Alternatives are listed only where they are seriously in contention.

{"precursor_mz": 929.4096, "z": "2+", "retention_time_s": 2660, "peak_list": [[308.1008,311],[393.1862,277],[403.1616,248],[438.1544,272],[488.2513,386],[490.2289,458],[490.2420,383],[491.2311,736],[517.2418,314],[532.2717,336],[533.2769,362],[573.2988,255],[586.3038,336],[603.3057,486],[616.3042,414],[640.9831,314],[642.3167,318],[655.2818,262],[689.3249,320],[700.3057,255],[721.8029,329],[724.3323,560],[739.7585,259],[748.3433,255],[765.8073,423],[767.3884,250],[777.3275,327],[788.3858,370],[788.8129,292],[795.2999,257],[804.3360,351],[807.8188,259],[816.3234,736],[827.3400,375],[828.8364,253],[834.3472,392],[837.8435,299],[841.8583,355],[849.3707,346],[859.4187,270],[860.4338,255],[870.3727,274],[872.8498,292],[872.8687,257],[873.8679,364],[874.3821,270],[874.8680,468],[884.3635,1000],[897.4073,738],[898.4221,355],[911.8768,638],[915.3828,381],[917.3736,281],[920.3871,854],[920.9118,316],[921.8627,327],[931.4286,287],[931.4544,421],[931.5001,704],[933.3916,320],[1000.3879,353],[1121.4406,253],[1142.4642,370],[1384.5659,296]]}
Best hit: LLGTM[Oxidation]AGGAADC[Carbamidomethyl]SFWER
Assignment confidence: firm, 99%
Molecular formula: C79H120N22O26S2
Theoretical neutral mass: 1856.8186 Da
Explained intensity: 27%
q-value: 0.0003
Precursor neutral mass: 1856.805 Da
Termini: one end was not made by the enzyme
Peak labels: {"y3 +WER": 490.24, "y5 +SF": 724.33, "y6 +C[Carbamidomethyl]": 884.36, "y15++": 816.32, "y16++ +L": 872.87, "b5": 532.27, "b6 +A": 603.31, "b9 +GGA": 788.39, "b10 +A": 859.42, "y15-NH3++": 807.82, "b7-H2O": 642.32, "precursor-CH4SO++": 897.41, "precursor-H2O++": 920.39}

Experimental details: Sample details: organism: Macaca fascicularis; material: sperm. The proteins underwent trypsin digestion. Analysis was carried out on timsTOF Pro.